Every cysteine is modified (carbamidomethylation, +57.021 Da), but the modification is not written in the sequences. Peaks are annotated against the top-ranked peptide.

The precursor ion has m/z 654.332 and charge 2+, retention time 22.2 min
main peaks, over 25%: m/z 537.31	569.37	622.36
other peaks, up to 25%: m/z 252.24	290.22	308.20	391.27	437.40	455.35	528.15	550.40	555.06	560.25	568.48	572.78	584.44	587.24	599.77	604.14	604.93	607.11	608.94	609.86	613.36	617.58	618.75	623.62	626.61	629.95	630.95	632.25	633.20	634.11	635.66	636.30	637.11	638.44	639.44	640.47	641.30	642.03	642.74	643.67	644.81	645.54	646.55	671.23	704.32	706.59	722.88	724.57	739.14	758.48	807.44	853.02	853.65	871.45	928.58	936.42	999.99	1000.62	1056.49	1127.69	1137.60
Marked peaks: 252.24: y2, 437.40: y4, 550.40: y5, 724.57: y7, 853.65: y8, 1000.62: y9, 1137.60: y10, 569.37: y10^2, 604.93: y11^2, 308.20: b3, 455.35: b4, 584.44: b5, 758.48: b7, 871.45: b8, 928.58: b9, 1056.49: b10, 1127.69: b11, 290.22: b3-18, 645.54: precursor-18^2
Best hit: VAHM[+15.9949]ESSLGQAR[+6.0201]
Confidence in the match: high, 90%
Modified residues: oxidation on M4 and a heavy SILAC label on R12; Bonds covered: 10 of 11; Protein: Nestin (Nes, Q6P5H2); Taxon: Mus musculus

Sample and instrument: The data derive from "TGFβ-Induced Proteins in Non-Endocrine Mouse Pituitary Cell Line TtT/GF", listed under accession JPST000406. The sample comes from Mus musculus. Experimental condition: strain: TtT/GF; material: cultured cells; silac mix: vehicle (light) and TGFβ (heavy); fraction: fraction 16. Digest: trypsin. Instrument: LTQ Orbitrap. Expect fragment mass errors of up to 0.5 m/z.